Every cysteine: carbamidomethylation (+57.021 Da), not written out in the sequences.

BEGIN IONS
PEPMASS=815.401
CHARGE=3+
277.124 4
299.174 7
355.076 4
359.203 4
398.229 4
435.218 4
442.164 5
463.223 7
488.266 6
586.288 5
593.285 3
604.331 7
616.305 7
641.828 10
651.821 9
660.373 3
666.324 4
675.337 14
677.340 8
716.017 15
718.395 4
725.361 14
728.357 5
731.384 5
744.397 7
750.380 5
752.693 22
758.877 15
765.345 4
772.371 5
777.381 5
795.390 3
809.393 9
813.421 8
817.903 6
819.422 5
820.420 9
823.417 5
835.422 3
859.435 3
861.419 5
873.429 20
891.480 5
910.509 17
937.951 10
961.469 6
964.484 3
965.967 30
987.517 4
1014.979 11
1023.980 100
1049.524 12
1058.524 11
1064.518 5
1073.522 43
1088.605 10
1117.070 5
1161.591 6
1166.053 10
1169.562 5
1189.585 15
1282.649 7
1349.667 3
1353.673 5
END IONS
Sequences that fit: {"LGQVN[+0.9840]GETQYALDYFKQESPR": "95%"}
Modified residues: deamidation on N5 | Molecular formula: C108H162N28O37 | Calculated mass: 2443.1656 Da | Intensity explained: 47% | Backbone bonds with an ion: 13 of 20 | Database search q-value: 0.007 | Observed mass: 2443.181 Da | Residues the ladder does not order: G2-Q3, N5-G6, T8-Q9, D13-Y14, Q17-E18, S19-R21
Labelled peaks:
1023.98  y17++
1073.52  y18++
873.43  y14++
758.88  y12++
1014.98  y17-H2O++
937.95  y15++
1166.05  y20++
641.83  y10++
809.39  p-H2O+++
677.34  y11++
463.22  YALD internal
1282.65  y10
616.31  y5
299.17  b3
744.40  y6
1064.52  y18-H2O++
891.48  y7
1169.56  y9
1353.67  y11
359.20  y3

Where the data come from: The proteins underwent trypsin digestion.